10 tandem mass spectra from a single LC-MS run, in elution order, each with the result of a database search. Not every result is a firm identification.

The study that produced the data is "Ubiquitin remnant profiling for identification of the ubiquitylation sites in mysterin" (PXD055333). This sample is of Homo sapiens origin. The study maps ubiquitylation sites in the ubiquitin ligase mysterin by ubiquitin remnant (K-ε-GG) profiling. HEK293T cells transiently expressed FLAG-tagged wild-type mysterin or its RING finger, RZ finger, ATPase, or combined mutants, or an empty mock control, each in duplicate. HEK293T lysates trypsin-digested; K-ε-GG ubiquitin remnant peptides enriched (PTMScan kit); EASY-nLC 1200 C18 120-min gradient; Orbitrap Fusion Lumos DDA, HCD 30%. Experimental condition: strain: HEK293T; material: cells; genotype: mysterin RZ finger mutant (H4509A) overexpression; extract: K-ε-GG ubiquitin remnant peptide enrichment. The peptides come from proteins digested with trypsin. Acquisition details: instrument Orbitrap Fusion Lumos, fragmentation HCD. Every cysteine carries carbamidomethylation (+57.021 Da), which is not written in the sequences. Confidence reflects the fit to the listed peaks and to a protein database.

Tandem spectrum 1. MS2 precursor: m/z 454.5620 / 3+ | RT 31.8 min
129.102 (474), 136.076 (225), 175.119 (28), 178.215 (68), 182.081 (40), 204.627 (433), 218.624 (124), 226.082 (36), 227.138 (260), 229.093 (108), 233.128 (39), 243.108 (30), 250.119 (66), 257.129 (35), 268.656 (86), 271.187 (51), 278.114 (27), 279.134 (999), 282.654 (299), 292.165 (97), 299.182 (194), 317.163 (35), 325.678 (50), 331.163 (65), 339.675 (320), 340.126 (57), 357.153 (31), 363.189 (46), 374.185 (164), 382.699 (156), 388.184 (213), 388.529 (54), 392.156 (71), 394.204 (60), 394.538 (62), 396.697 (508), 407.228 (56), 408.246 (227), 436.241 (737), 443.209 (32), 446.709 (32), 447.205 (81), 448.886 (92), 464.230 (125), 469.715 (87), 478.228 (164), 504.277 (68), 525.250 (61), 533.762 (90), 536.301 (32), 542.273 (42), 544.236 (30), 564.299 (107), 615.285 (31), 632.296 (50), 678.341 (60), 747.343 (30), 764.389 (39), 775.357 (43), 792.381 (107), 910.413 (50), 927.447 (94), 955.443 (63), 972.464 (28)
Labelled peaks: nothing assigned
First choice: no reliable match
Neutral mass: 1360.664 Da

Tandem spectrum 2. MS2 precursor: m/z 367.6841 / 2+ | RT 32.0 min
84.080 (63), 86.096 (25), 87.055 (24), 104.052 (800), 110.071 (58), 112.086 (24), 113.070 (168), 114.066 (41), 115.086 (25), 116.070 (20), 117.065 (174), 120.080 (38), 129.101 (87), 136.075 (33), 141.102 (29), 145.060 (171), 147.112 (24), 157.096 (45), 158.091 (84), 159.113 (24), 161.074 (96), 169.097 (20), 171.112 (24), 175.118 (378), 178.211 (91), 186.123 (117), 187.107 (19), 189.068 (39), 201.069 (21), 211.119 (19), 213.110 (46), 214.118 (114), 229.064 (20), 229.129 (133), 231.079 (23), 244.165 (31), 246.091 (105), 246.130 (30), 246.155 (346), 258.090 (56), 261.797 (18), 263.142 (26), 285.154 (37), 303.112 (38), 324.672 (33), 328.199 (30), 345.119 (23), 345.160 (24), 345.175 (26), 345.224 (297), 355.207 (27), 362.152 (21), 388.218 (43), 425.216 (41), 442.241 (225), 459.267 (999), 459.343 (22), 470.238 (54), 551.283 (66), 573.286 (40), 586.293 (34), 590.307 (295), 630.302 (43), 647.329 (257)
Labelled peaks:
87.06: imm(N)
104.05: imm(M)
112.09: imm(R-NH3)
117.07: a2
145.06: b2
158.09: y1-NH3
161.07: GM-CO internal
171.11: VA internal
175.12: y1
186.12: NV-CO internal
189.07: GM internal
214.12: NV internal
229.13: y2-NH3
246.09: MN internal
246.16: y2
258.09: b3-H2O
285.15: NVA internal
303.11: GMN internal
328.20: y3-NH3
345.16: MNV internal
345.22: y3
442.24: y4-NH3
459.27: y4
573.29: y5-NH3
590.31: y5
630.30: y6-NH3
647.33: y6
First choice: SGMNVAR
Posterior probability: 98%
Next best: none
Calculated monoisotopic mass: 733.3541 Da
Precursor error: -0.6 ppm
Taxon: Homo sapiens
Neutral mass: 733.354 Da
Residues whose order the peaks leave open: none

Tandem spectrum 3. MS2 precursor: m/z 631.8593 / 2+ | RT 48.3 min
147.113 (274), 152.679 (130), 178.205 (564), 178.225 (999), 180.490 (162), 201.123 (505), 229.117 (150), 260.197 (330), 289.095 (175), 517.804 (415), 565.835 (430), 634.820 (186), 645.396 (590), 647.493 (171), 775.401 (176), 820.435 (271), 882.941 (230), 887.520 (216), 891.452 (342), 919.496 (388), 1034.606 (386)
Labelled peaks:
147.11: y1
201.12: a2
229.12: b2
260.20: y2
517.80: y8++
645.40: y6
887.52: y7
1034.61: y8
First choice: EVFK[GG]TQGVIK
Posterior probability: 90%
Next best: none
Calculated monoisotopic mass: 1261.7030 Da
Precursor error: +0.8 ppm
Taxon: Homo sapiens
Neutral mass: 1261.704 Da
Residues whose order the peaks leave open: E1-V2, T5-V8

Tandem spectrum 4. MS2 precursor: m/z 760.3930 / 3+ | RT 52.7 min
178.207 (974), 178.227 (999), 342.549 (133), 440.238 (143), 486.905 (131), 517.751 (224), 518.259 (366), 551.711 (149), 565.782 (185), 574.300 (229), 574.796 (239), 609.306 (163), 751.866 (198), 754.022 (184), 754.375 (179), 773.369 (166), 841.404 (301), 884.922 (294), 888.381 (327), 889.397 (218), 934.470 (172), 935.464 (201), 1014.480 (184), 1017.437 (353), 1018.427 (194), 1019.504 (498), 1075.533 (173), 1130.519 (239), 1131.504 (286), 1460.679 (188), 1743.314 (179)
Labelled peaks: nothing assigned
First choice: none found
Neutral mass: 2278.157 Da

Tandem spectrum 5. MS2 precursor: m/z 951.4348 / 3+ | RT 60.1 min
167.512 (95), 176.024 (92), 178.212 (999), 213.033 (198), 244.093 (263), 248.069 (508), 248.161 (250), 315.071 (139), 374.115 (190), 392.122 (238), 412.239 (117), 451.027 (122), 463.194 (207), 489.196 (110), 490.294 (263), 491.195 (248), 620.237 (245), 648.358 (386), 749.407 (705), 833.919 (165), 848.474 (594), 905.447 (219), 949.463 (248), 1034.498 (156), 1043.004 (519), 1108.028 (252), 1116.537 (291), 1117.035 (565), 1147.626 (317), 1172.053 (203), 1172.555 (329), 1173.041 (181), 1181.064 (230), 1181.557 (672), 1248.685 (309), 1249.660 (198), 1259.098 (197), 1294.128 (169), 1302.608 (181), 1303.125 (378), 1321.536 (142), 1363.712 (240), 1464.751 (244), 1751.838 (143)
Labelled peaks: nothing assigned
First choice: not identified
Neutral mass: 2851.283 Da

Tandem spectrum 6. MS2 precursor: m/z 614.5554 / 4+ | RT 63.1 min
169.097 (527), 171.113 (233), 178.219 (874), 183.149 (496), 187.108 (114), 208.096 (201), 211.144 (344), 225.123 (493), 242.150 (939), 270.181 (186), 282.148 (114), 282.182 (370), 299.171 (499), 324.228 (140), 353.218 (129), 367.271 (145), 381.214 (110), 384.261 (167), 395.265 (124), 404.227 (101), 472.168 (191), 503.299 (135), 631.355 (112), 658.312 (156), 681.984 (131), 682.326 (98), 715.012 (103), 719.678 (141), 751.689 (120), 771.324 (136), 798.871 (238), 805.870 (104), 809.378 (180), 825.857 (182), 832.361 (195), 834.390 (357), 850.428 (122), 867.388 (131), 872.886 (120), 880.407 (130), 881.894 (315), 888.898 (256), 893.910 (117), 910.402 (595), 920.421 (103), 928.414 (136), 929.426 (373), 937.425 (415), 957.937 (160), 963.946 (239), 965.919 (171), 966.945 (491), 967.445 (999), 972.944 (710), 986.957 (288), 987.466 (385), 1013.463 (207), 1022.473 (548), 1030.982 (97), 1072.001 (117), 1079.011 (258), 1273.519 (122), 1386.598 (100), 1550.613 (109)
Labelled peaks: nothing assigned
First choice: unidentified
Neutral mass: 2454.192 Da

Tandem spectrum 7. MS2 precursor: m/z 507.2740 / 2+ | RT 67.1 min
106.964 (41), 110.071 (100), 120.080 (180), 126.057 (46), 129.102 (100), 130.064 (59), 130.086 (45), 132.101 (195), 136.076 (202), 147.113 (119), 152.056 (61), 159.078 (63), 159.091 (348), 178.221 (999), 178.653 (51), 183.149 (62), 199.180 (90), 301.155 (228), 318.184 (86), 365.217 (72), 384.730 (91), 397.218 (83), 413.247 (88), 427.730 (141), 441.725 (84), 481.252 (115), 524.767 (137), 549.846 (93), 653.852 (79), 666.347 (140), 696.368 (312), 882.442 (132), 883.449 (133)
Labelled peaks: nothing assigned
First choice: no confident match
Neutral mass: 1012.533 Da

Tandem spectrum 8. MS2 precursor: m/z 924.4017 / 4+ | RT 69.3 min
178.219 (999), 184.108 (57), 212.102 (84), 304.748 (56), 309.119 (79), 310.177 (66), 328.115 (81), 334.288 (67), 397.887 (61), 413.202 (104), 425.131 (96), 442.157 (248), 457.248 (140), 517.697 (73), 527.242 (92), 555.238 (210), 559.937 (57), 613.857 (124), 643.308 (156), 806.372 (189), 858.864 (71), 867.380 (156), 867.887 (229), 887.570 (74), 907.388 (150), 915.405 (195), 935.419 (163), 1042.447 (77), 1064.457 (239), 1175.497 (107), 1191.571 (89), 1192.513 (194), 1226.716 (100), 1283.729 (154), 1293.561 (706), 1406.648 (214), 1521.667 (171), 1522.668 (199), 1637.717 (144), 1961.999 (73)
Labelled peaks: nothing assigned
First choice: none found
Neutral mass: 3693.578 Da

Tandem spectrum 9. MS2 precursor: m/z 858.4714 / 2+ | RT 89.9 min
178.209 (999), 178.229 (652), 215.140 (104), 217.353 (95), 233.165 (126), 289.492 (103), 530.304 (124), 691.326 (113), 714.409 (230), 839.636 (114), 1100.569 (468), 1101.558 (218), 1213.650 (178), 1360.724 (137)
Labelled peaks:
215.14: a2
714.41: y6
1100.57: y10
1213.65: y11
1360.72: y12
First choice: ELLFLSNANPSLLER
Posterior probability: 90%
Next best: none
Calculated monoisotopic mass: 1714.9254 Da
Precursor error: +1.7 ppm
Taxon: Homo sapiens
Neutral mass: 1714.928 Da
Residues whose order the peaks leave open: E1-L3, S6-N9, P10-R15

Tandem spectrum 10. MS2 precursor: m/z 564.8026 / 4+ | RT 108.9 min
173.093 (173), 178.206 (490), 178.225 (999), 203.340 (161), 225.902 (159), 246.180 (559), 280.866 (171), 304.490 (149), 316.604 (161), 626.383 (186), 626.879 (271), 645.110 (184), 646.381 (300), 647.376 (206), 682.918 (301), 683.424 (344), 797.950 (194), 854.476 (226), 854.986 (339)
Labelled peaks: nothing assigned
First choice: no peptide assigned
Neutral mass: 2255.181 Da